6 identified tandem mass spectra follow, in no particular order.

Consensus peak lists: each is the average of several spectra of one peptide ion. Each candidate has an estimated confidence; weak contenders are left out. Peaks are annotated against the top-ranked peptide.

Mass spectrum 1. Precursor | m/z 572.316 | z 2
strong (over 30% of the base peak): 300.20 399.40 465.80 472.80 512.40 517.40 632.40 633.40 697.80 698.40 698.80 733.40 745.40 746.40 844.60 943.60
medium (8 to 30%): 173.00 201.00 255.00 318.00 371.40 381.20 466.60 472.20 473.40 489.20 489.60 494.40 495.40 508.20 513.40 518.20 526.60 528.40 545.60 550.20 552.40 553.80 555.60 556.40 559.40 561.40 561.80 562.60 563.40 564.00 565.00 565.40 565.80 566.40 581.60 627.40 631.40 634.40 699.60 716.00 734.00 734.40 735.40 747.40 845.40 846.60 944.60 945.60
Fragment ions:
y5: 517.40
y6 +D: 632.40
y7 +I: 745.40
y8 +V: 844.60
y9 +V: 943.60
b3 +SIV: 300.20
b4 +V: 399.40
b5 +I: 512.40
b6 +D: 627.40
b4-H2O: 381.20
b5-H2O: 494.40
a4: 371.40
y6 isotope: 633.40
y7 isotope: 746.40
y8 isotope: 845.40
y9 isotope: 944.60
Putative peptide: SIVVIDPDTGK, confident, 99%
Modifications: none

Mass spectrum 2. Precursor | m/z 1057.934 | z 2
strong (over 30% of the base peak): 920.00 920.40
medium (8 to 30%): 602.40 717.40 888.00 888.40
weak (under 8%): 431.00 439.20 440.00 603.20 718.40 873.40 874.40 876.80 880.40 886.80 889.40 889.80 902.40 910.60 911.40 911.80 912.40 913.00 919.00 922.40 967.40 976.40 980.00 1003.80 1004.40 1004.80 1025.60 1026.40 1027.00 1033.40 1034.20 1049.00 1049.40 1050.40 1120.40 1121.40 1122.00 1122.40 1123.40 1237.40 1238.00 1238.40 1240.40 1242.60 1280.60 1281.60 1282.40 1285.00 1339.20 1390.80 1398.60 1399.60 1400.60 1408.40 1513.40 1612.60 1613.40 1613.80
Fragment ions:
y3 +YTR: 439.20
y4 +Y: 602.40
y5 +D: 717.40
y7 +GV: 873.40
y8 +C[Carbamidomethyl]: 1033.40
y9 +S: 1120.40
y10 +C[Carbamidomethyl]: 1280.60
y13 +GM[Oxidation]Q: 1612.60
y15(2+) +PE: 920.00
b12: 1398.60
y5 isotope: 718.40
y7 isotope: 874.40
y9 isotope: 1121.40
b12 isotope: 1399.60
y13 isotope: 1613.40
Putative peptide: YIPEGM[Oxidation]QC[Carbamidomethyl]SC[Carbamidomethyl]GVDYYTR, confident, 99%
Modifications: oxidation on M6, carbamidomethylation on C8 and carbamidomethylation on C10
Organism: Danio rerio

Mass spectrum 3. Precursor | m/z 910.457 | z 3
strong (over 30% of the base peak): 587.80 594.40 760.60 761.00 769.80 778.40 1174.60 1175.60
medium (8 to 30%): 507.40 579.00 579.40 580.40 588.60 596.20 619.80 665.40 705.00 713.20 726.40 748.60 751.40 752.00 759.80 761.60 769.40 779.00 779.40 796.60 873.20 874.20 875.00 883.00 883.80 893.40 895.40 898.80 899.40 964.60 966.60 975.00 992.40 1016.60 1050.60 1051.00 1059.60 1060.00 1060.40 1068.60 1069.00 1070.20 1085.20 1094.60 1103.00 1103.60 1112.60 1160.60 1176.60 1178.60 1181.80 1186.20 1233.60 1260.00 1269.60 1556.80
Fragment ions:
y4: 507.40
y5 +S: 594.40
y6 +A: 665.40
y7 +I: 778.40
y8 +D: 893.40
y9 +A: 964.60
y11 +PI: 1174.60
y11(2+): 587.80
b7: 748.60
b8 +F: 895.40
b9 +A: 966.60
b21(2+): 1068.60
b15-H2O(2+) or b15-NH3(2+): 769.80
y10-H2O or b21-H2O(2+): 1059.60
y11 isotope: 1175.60
Putative peptide: VAPEHTIFASNTSSLPIADIASC[Carbamidomethyl]TAR, probable, 90%
Modifications: carbamidomethylation on C23

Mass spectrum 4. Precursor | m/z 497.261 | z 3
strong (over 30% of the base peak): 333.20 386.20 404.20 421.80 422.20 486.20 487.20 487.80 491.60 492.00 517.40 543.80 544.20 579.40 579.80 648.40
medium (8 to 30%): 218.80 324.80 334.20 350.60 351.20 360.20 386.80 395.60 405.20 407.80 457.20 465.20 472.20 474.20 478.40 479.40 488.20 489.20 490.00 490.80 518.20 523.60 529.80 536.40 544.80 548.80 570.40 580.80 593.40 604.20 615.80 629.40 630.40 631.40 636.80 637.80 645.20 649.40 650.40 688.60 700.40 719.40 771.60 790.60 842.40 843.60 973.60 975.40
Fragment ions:
y3 +DAK: 333.20
y4 +A: 404.20
y5 +I: 517.40
y6 +M: 648.40
y6(2+): 324.80
y7 +A: 719.40
y7(2+): 360.20
b5: 629.40
b6 +A: 700.40
b7(2+) +A: 386.20
b8 +A: 842.40
b8(2+): 421.80
b9(2+) +M: 487.20
b10(2+) +I: 543.80
b11(2+) +A: 579.40
b12(2+) +D: 636.80
b9-H2O(2+): 478.40
precursor-H2O(3+): 491.60
y4 isotope: 405.20
y6 isotope: 649.40
b8 isotope: 843.60
Putative peptide: RTEEIAAAMIADAK, confident, 99%
Modifications: none

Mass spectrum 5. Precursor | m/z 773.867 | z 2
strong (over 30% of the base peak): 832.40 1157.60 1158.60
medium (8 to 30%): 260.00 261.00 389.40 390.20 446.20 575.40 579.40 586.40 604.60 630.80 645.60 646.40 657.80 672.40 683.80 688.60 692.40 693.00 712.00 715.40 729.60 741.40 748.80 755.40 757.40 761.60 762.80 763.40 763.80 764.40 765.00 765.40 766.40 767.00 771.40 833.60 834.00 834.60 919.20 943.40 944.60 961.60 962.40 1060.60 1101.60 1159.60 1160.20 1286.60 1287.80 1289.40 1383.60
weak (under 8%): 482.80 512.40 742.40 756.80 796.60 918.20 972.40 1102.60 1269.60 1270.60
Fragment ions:
y3 +ELK: 389.40
y4 +G: 446.20
y5 +E: 575.40
y6 +A: 646.40
y8 +GE: 832.40
y9 +E: 961.60
y10 +V: 1060.60
y11 +P: 1157.60
y11(2+): 579.40
y12 +E: 1286.60
y13 +P: 1383.60
y13(2+): 692.40
b3 +YPE: 390.20
b5 +PV: 586.40
b6 +E: 715.40
b9 +GEA: 972.40
b10 +E: 1101.60
y7-H2O: 757.40
precursor-H2O(2+): 765.00
y8 isotope: 833.60
y9 isotope: 962.40
b10 isotope: 1102.60
Putative peptide: YPEPVEGEAEGELK, confident, 99%
Modifications: none

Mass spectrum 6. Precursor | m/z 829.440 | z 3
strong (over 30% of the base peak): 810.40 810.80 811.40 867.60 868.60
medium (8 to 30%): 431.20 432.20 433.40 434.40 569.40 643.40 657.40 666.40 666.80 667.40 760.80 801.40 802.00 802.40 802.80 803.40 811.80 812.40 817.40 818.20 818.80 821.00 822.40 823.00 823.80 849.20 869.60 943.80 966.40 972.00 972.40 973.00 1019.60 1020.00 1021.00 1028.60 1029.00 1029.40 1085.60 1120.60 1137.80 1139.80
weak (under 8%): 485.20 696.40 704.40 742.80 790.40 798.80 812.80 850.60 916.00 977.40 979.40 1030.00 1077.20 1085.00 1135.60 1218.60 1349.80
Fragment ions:
y4: 431.20
y6 +LI: 657.40
y8 +PI: 867.60
y8(2+): 434.40
y11 +GNV: 1137.80
y11(2+): 569.40
y15(2+): 798.80
y16(2+) +T: 849.20
y18(2+) +LM[Oxidation]: 979.40
b6: 643.40
b7 +M[Oxidation]: 790.40
b10 +TDE: 1135.60
b12 +TI: 1349.80
b14(2+) +GN: 760.80
b15(2+) +V: 810.40
b18(2+) +PIL: 972.00
b19(2+) +I: 1028.60
b20(2+) +L: 1085.00
b11-H2O: 1218.60
b12-H2O(2+): 666.40
b15-H2O(2+): 801.40
b19-H2O(2+): 1019.60
precursor-H2O(3+): 823.80
y8 isotope: 868.60
Putative peptide: TELDALM[Oxidation]TDETIGNVPILILGNK, probable, 90%
Modifications: oxidation on M7

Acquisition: The sample was obtained from Danio rerio. Precursor fragmentation: CID. MS2 resolution: low (0.5 m/z tolerance).